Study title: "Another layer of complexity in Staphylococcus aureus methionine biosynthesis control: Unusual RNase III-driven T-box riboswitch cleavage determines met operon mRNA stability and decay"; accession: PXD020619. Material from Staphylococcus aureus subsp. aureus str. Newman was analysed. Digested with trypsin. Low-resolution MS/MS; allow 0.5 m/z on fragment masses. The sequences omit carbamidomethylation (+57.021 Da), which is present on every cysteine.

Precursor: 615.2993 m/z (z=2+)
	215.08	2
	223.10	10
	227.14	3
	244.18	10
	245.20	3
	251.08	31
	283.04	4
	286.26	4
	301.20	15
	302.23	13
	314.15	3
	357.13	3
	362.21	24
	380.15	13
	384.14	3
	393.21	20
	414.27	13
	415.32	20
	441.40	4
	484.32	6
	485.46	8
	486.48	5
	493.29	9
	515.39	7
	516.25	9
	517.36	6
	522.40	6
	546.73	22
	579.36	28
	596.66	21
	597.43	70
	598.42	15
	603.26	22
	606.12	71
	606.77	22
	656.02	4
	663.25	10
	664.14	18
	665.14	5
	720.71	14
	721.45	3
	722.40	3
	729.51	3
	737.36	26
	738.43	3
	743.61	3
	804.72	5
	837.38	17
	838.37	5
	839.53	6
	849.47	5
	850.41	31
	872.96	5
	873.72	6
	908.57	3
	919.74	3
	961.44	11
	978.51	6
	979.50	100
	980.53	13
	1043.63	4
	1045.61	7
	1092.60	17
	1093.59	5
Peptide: HLEIDNDAHR[Label:13C(6)15N(4)]
Certainty: 99%
PTMs: a heavy SILAC label on R10
Molecular formula: C44[13C]6H78N14[15N]4O18
Error: +1.3 ppm
Stretches of unproven order: D5-D7, A8-H9
Peak identities: 223.10 (a2), 251.08 (b2), 362.21 (b3-H2O), 380.15 (b3), 393.21 (y3), 493.29 (b4), 546.73 (y9^2), 606.12 (precursor-H2O^2), 737.36 (y6), 738.43 (y6 isotope), 837.38 (b7), 838.37 (b7 isotope), 850.41 (y7), 961.44 (y8-H2O), 979.50 (y8), 980.53 (y8 isotope), 1045.61 (b9), 1092.60 (y9), 1093.59 (y9 isotope)